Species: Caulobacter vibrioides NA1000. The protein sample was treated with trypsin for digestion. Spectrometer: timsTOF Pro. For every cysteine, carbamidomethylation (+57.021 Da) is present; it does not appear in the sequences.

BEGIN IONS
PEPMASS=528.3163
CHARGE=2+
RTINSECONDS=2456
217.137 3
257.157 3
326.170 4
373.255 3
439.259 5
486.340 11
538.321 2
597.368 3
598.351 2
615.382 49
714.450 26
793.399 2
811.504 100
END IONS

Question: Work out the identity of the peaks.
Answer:
  373.255 y3
  486.340 y4
  615.382 y5
  714.450 y6
  811.504 y7
  257.157 y2-NH3
  597.368 y5-H2O
  598.351 y5-NH3
  217.137 a2
  326.170 PVE internal
  538.321 PVELV internal

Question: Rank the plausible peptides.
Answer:
#1 MLPVELVVR [firm, 99%]